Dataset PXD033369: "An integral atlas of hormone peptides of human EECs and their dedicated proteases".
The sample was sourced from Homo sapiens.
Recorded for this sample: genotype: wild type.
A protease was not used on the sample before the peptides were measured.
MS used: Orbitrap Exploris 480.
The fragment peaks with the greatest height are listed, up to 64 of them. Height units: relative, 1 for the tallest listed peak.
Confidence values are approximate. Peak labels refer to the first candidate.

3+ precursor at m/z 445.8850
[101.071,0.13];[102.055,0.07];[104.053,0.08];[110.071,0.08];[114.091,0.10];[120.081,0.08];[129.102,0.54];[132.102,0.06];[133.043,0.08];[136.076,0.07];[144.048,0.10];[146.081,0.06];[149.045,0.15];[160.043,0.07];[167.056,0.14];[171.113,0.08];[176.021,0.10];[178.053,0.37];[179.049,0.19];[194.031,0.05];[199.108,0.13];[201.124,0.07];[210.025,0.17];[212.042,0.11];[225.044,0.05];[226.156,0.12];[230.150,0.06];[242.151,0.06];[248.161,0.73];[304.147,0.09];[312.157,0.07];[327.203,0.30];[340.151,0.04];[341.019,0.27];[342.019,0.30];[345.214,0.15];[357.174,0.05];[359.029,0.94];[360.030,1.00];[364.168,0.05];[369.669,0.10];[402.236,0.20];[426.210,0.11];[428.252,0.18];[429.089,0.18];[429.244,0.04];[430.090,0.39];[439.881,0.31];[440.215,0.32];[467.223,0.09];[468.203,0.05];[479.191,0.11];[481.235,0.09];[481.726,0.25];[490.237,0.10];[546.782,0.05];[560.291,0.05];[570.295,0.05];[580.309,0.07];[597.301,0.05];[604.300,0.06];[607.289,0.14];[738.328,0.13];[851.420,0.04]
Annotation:
| m/z | ion |
|---|---|
| 179.049 | y1 +C[Carbamidomethyl] |
| 364.168 | y3 +GK |
| 479.191 | y4 +D |
| 607.289 | y5 +K |
| 304.147 | y5(2+) |
| 738.328 | y6 +M |
| 369.669 | y6(2+) |
| 851.420 | y7 +I |
| 426.210 | y7(2+) |
| 490.237 | y8(2+) +Q |
| 546.782 | y9(2+) +I |
| 604.300 | y10(2+) +D |
| 357.174 | b3 +QDI |
| 481.235 | y8-H2O(2+) |
| 481.726 | y8-NH3(2+) |
| 340.151 | b3-NH3 |
| 467.223 | b4-H2O |
| 468.203 | b4-NH3 |
| 580.309 | b5-H2O |
| 570.295 | b10-H2O(2+) |
| 101.071 | a1 |
| 439.881 | prec-H2O(3+) |
| 440.215 | prec-NH3(3+) |
| 429.244 | int. KDGK |
| 104.053 | imm. M |
| 133.043 | imm. C(cam) |
Plausible peptides:
1. QDIQIMKDGKC[Carbamidomethyl] - near certain, 99%
Mods: carbamidomethylation on C11
Chemical formula: C54H94N16O19S2
Calculated mass: 1334.6323 Da
Bonds covered: 9 of 10
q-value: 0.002
Observed mass: 1334.633 Da
Residues whose order the peaks leave open: G9-K10